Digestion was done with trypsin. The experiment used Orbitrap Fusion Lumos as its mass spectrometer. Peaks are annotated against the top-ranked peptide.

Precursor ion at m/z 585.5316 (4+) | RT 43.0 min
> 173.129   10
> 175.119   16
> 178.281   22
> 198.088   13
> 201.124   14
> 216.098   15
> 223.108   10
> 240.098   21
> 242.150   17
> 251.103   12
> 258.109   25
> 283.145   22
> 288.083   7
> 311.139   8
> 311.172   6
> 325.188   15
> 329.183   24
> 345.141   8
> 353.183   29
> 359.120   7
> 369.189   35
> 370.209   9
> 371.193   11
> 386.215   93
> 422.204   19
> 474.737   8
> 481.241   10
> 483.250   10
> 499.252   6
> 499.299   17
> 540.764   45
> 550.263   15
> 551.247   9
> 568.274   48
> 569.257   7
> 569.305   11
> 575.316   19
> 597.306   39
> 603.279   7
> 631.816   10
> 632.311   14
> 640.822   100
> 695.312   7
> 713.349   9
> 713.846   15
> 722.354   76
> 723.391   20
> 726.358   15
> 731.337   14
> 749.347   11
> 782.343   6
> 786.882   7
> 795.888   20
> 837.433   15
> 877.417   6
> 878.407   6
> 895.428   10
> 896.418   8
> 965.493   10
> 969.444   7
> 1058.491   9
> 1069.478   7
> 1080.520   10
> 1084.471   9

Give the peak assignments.
173.129 [int. SL-CO], 175.119 [y1], 198.088 [int. QS-H2O], 201.124 [int. SL], 216.098 [int. QS], 223.108 [int. SY-CO], 240.098 [b2-H2O], 242.150 [int. QI], 251.103 [int. SY], 258.109 [b2], 283.145 [int. YF-CO], 311.139 [int. YF], 311.172 [int. IQS-H2O], 325.188 [int. IPN], 329.183 [int. IQS], 353.183 [b3-H2O], 369.189 [y3-NH3], 370.209 [int. QIQ], 371.193 [b3], 386.215 [y3], 474.737 [y8-NH3++], 481.241 [b4-H2O], 483.250 [y8++], 499.252 [b4], 499.299 [y4], 540.764 [y9++], 568.274 [b5-H2O], 569.257 [b5-NH3], 569.305 [y5-NH3], 597.306 [y10++], 631.816 [y11-H2O++], 632.311 [y11-NH3++], 640.822 [y11++], 713.349 [y12-H2O++], 713.846 [y12-NH3++], 722.354 [y12++], 723.391 [y6], 731.337 [b6-H2O], 749.347 [b6], 786.882 [y13-H2O++], 795.888 [y13++], 837.433 [y7], 877.417 [y14++], 878.407 [b7-H2O], 896.418 [b7], 965.493 [y8], 1080.520 [y9]

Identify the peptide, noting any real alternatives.
EQIQSYFYSLDQNHSIPNR (near certain)

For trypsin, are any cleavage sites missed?
No.

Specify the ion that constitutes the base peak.
The peak at m/z 640.822 is y11++: the last 11 residues (SLDQNHSIPNR), charge 2+.